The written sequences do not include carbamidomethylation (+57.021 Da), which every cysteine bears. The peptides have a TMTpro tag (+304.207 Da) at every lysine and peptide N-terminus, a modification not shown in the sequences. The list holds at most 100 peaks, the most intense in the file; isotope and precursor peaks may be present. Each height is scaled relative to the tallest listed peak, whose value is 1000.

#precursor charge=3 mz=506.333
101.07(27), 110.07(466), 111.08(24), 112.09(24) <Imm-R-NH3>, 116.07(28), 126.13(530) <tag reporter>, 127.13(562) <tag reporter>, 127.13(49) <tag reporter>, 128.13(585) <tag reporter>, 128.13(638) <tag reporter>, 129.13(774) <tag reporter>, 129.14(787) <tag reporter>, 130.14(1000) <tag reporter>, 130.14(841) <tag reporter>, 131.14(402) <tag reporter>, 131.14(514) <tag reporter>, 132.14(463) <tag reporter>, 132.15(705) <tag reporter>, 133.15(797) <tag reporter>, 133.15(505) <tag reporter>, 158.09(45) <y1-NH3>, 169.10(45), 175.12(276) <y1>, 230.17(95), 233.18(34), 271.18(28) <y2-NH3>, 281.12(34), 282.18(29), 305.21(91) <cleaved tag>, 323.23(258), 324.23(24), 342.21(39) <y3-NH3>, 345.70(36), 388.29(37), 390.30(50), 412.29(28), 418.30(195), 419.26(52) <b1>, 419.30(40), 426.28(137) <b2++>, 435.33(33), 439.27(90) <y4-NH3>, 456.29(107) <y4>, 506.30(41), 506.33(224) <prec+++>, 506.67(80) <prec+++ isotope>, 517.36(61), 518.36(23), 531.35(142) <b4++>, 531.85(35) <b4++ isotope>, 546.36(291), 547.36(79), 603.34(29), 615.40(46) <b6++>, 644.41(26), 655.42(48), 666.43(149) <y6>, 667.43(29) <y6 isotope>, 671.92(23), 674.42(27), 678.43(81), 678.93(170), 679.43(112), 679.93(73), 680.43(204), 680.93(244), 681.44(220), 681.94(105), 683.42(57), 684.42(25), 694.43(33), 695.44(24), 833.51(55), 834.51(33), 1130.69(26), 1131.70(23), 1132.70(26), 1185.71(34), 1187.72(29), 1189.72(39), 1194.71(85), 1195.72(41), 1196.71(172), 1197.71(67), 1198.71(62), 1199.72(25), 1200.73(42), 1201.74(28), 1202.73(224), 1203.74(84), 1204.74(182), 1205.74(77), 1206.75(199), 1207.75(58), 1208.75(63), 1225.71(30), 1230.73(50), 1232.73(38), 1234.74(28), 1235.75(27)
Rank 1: NKPIPALR
Confidence in the match: 0.95
Mods: only the fixed ones
Elemental formula: C57[13C]14H123N15[15N]4O16
Residues whose order the peaks leave open: P3-I4, P5-A6

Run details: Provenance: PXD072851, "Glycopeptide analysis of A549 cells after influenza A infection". Peptides were produced with trypsin as the protease. For these spectra the fragmentation method was HCD.